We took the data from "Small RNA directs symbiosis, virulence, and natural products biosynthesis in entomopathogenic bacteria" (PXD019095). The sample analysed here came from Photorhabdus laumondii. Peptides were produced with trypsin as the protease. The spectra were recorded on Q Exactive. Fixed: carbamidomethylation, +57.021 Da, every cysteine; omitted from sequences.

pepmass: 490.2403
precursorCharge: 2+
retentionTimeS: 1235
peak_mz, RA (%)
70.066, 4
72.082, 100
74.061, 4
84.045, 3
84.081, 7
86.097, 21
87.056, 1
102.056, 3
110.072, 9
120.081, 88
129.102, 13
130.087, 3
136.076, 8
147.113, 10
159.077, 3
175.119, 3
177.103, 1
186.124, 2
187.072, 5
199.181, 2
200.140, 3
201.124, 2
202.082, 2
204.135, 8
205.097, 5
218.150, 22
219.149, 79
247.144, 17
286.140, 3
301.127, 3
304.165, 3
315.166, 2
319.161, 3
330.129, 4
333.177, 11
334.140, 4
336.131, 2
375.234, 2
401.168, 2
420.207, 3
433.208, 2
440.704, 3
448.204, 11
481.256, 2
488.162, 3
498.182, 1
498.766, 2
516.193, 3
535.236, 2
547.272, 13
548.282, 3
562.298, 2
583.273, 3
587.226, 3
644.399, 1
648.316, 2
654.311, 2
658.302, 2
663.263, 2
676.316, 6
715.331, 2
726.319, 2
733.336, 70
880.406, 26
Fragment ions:
147.113	y1
218.150	y2
333.177	y3
448.204	y4
547.272	y5
676.316	y6
733.336	y7
880.406	y8
440.704	y8++
247.144	b2
304.165	b3
433.208	b4
129.102	y1-H2O
130.087	y1-NH3
200.140	y2-H2O
201.124	y2-NH3
315.166	y3-H2O
658.302	y6-H2O
715.331	y7-H2O
219.149	a2
159.077	internal GE-CO
177.103	internal FG-CO
187.072	internal GE
205.097	internal FG
286.140	internal GEV
330.129	internal VDD
334.140	internal FGE
401.168	internal GEVD
72.082	imm(V)
84.045	imm(E-H2O)
84.081	imm(K-NH3)
102.056	imm(E)
120.081	imm(F)
548.282	y5 isotope
Assignment: VFGEVDDAK
Certainty: 99%
Also possible: none close
Chemical formula: C43H66N10O16
Precursor mass error: +0.2 ppm
Share of listed intensity explained: 84%
Backbone bonds with an ion: 8 of 8